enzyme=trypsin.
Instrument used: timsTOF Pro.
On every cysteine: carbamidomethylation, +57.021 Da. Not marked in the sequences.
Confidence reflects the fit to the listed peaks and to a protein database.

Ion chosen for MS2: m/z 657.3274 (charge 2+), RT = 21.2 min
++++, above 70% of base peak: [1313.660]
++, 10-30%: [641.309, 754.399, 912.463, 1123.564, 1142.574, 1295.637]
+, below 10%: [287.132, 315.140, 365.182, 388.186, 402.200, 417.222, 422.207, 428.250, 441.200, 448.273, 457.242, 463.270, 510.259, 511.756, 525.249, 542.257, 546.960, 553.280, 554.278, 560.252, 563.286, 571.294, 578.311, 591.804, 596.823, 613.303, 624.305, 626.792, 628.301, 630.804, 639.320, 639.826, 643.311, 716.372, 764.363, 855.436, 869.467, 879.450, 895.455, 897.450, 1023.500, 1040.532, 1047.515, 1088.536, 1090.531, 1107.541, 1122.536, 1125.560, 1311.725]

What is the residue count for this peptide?
Its length is 13 residues.

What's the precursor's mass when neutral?
Taking the proton mass 1.00728 off the m/z and then multiplying by 2 gives 1312.640 Da.

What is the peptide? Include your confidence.
ATTQGTLSHANGR
Estimated probability: 99%
Competing matches: none close

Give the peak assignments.
388.186 (internal-TTQG), 402.200 (b4), 417.222 (y4), 511.756 (y10-H2O^2), 542.257 (b6-H2O), 554.278 (y5), 571.294 (y11^2), 613.303 (y12-NH3^2), 641.309 (y6), 754.399 (y7), 855.436 (y8), 895.455 (y9-NH3), 897.450 (b9), 912.463 (y9), 1023.500 (y10-NH3), 1040.532 (y10), 1122.536 (b12-NH3), 1123.564 (y11-H2O), 1313.660 (precursor)

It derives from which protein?
TonB-linked outer membrane protein, SusC/RagA family (SAMN05444388_10228, A0A1M5IBV6), residues 479 to 491.

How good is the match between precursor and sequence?
Calculation gives m/z 657.3315, hence an error of -6.2 ppm.